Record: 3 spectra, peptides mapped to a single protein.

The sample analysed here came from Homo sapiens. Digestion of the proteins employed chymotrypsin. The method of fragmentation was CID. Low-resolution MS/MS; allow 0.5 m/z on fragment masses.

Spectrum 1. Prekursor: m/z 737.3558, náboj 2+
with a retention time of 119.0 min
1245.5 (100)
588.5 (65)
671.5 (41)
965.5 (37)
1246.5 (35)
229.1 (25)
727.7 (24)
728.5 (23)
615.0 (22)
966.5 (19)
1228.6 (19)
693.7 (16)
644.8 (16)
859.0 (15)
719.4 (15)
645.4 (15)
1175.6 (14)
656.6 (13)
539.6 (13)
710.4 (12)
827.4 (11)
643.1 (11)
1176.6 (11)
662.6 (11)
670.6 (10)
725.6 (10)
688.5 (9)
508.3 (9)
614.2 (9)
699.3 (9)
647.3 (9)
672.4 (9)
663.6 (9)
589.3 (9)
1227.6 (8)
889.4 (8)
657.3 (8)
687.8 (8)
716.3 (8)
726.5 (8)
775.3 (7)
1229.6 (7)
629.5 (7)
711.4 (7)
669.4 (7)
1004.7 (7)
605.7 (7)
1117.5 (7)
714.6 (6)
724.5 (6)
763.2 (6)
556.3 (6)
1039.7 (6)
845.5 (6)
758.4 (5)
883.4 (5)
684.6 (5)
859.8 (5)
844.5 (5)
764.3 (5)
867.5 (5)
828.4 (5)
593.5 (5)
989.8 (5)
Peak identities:
ion	m/z
y2	229.1
b5	647.3
y6	699.3
b6-NH3	758.4
b6	775.3
y7	827.4
y7 isotope	828.4
b7	889.4
b9	1117.5
b10-H2O	1227.6
b10-NH3	1228.6
b10-NH3 isotope	1229.6
b10	1245.5
b10 isotope	1246.5
Putative peptide: ISEMWQNDLQPL (99%)

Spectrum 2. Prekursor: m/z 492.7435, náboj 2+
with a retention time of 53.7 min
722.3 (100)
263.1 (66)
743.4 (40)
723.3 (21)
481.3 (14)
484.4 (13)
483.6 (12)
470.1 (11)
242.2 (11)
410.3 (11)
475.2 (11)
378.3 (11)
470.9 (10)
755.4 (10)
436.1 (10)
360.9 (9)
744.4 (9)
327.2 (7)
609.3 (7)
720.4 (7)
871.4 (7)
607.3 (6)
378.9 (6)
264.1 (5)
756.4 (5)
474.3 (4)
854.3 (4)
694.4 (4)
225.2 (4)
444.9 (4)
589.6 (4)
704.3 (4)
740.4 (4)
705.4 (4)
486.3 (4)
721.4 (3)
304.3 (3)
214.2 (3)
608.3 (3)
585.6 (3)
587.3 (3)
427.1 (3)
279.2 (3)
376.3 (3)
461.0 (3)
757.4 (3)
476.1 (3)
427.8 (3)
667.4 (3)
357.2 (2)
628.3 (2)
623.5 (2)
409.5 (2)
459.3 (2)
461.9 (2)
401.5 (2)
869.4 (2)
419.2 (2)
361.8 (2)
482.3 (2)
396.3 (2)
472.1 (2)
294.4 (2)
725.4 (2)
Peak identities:
ion	m/z
a2	214.2
b2-NH3	225.2
b2	242.2
y2	263.1
b3	357.2
y3	376.3
b7(2+)	410.3
y7(2+)	436.1
p-H2O(2+)	483.6
b5	609.3
y5	628.3
a6	694.4
b6-H2O	704.3
b6	722.3
b6 isotope	723.3
y6-H2O	725.4
y6	743.4
y6 isotope	744.4
y7-NH3	854.3
y7	871.4
Putative peptide: IQDDHIPF (99%)

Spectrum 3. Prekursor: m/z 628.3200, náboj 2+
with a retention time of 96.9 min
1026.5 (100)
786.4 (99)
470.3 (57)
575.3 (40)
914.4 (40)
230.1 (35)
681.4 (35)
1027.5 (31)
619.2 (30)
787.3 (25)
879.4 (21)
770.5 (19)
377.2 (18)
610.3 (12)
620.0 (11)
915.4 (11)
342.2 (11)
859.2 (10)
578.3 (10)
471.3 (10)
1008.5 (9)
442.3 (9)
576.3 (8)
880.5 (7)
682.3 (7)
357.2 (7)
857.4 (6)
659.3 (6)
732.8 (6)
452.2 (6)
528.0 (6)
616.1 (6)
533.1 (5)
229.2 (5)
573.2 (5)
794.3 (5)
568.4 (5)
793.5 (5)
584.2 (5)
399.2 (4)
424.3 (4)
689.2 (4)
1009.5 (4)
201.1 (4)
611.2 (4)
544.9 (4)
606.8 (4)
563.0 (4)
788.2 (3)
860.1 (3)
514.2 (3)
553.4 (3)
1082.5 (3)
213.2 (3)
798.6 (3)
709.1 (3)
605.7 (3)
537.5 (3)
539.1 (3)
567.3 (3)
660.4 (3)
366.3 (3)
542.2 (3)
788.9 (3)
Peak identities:
ion	m/z
a2	201.1
y2-NH3	213.2
b2	229.2
y2	230.1
b3	342.2
y3	377.2
b4	399.2
a5	442.3
b5-H2O	452.2
b5	470.3
b5 isotope	471.3
b6	567.3
y5	575.3
y5 isotope	576.3
p-H2O(2+)	619.2
b7	681.4
b7 isotope	682.3
y6	689.2
y7	786.4
y7 isotope	787.3
y8	857.4
b9	879.4
b9 isotope	880.5
y9	914.4
y9 isotope	915.4
b10-H2O	1008.5
b10	1026.5
y10	1027.5
Putative peptide: DLIGAPNPTFPN (99%)

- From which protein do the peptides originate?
  Glutaminyl-peptide cyclotransferase (QPCT, Q16769).

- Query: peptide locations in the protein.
  ISEMWQNDLQPL (62-73), DLIGAPNPTFPN (248-259), IQDDHIPF (303-310).

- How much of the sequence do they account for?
  In residues: 32 of 361, or 9%.